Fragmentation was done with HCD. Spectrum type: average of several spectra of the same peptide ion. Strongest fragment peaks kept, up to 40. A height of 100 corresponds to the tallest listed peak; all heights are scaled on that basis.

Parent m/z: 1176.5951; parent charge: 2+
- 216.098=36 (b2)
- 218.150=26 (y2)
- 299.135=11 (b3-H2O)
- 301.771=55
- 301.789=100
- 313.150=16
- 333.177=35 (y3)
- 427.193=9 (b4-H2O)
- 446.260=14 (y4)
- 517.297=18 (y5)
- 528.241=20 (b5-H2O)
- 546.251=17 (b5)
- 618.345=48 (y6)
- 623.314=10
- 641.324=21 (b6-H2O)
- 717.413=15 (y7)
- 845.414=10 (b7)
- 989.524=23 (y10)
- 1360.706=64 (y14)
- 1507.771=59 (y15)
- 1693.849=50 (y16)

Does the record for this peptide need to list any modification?
None to report.

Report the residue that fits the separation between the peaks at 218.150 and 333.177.
Measured gap 115.027 versus residue mass 115.027: a match to aspartate (D).

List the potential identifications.
NTTQTLWFGNTVNSAVTAIDAK
Certainty: 0.99

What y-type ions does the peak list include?
y2, y3, y4, y5, y6, y7, y10, y14, y15 and y16.

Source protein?
Uncharacterized protein YncE (yncE, P76116), residues 98 to 119.

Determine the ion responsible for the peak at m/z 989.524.
m/z 989.524 is labelled y10, which refers to the last 10 residues (NSAVTAIDAK), charge 1+.

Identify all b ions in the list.
b2, b5 and b7.